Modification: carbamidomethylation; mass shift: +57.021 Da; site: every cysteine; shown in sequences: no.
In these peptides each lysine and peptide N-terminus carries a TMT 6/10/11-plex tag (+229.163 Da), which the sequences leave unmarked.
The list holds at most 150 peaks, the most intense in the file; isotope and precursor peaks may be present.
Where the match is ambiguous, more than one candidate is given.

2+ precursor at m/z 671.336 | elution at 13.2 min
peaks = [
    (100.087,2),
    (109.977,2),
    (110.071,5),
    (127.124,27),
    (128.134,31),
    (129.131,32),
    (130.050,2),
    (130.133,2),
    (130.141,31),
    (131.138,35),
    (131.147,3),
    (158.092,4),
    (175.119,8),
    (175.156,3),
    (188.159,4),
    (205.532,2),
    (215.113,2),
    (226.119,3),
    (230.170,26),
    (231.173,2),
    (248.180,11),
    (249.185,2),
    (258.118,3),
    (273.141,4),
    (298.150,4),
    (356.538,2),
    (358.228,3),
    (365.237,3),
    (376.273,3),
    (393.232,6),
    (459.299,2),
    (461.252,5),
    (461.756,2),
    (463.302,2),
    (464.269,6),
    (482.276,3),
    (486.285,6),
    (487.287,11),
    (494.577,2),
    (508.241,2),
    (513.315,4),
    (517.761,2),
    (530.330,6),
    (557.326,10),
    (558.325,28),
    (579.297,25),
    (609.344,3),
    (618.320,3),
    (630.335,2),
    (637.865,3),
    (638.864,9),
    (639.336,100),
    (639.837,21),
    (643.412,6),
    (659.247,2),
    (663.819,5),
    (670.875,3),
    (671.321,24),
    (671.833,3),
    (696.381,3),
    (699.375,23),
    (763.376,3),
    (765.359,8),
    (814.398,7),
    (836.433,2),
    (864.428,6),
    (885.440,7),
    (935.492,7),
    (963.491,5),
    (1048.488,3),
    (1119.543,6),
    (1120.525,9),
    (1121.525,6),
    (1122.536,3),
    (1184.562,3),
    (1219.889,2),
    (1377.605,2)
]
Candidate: YADGEVVM[+15.9949]GR
Certainty: 99%
Formula: C54[13C]4H93N14[15N]O19S
Matched intensity: 64%
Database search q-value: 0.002
Fragment matches:
127.124 → tag reporter
128.134 → tag reporter
129.131 → tag reporter
130.133 → tag reporter
130.141 → tag reporter
131.138 → tag reporter
131.147 → tag reporter
158.092 → y1-NH3
175.119 → y1
215.113 → y2-NH3
230.170 → cleaved tag
231.173 → cleaved tag M+1
365.237 → a1
393.232 → b1
464.269 → b2
513.315 → y5-CH4SO
579.297 → b3
639.336 → prec-CH4SO^2
639.837 → prec-CH4SO^2 M+1
699.375 → y7-CH4SO
763.376 → y7
765.359 → b5
814.398 → y8-CH4SO
836.433 → a6
864.428 → b6
885.440 → y9-CH4SO
963.491 → b7

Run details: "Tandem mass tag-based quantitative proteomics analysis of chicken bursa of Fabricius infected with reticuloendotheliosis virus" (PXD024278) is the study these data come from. The sample derives from Gallus gallus. Recorded for this sample: strain: specific-pathogen-free chicken; material: bursa of Fabricius; fraction: 5. Protease: trypsin. Data were collected with HCD fragmentation on Q Exactive Plus.